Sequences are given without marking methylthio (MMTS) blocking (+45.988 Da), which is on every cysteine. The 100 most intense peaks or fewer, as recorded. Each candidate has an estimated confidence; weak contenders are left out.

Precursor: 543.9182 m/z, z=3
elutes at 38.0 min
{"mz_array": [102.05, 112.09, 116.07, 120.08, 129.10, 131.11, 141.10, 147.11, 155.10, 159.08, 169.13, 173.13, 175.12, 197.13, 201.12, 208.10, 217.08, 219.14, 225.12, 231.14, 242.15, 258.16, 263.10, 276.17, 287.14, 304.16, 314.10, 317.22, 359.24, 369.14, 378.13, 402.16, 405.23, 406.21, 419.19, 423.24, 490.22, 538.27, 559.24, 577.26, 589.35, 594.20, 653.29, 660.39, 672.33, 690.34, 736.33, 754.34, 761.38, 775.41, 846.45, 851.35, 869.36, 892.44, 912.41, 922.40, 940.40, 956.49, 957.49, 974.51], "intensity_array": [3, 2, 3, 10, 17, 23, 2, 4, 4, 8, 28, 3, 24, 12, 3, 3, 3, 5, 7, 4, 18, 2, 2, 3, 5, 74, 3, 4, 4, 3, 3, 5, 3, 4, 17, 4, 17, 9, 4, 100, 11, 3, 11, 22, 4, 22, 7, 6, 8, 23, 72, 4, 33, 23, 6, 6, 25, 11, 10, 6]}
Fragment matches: 175.12 y1 +R | 304.16 y2 +E | 419.19 y3 +D | 577.26 y5 +SA | 690.34 y6 +L | 761.38 y7 +A | 276.17 b2 +KF | 423.24 b3 +F | 538.27 b4 +D | 653.29 b5 +D | 754.34 b6 +T | 869.36 b7 +D | 940.40 b8 +A | 402.16 y3-NH3 | 559.24 y5-H2O | 672.33 y6-H2O | 258.16 b2-H2O | 405.23 b3-H2O | 406.21 b3-NH3 | 736.33 b6-H2O | 851.35 b7-H2O | 922.40 b8-H2O | 912.41 a8 | 173.13 internal-LS-CO | 201.12 internal-LS | 217.08 internal-DT | 263.10 internal-FD | 112.09 immonium R-NH3 | 120.08 immonium F
Suggested sequence: KFFDDTDALSADER
Estimated probability: 0.99
Mods: none; Calculated monoisotopic mass: 1628.7318 Da; Error: +0.6 ppm; Intensity explained: 53%; Backbone bonds with an ion: 11 of 13; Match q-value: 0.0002; Residues whose order the peaks leave open: K1-F2, S10-A11
Probable co-eluting peptide: IQADAVMALR [z=2] - 242.15 b2 | 359.24 y3 | 589.35 y5 | 660.39 y6 | 775.41 y7 | 846.45 y8

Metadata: The sample originates from Acipenser baerii. The proteins were cleaved with trypsin. Instrument | Orbitrap Exploris 480.